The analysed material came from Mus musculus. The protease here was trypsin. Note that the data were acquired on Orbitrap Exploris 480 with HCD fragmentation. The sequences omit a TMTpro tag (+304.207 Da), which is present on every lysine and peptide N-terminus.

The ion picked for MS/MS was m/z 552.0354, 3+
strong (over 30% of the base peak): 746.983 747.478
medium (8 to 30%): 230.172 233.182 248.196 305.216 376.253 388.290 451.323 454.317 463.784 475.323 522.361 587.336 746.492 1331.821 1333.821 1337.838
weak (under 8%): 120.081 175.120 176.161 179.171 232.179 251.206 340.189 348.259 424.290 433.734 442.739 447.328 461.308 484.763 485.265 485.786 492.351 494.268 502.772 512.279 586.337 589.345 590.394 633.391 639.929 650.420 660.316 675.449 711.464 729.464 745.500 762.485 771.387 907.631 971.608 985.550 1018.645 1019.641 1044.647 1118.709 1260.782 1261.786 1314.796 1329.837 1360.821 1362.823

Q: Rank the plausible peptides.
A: AVKPQAK - secure

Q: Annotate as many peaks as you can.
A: intact tag at 305.216, a1 at 348.259, b1 at 376.253, a2 at 447.328, y1 at 451.323, b3²⁺ at 454.317, b2 at 475.323, y2 at 522.361, y5²⁺ at 590.394, y3-NH3 at 633.391, y6²⁺ at 639.929, y3 at 650.420, y4-H2O at 729.464, y4 at 747.478, b3 at 907.631

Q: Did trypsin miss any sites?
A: No missed sites.

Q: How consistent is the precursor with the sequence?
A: Using the theoretical m/z of 552.0326, one obtains an error of +5.1 ppm.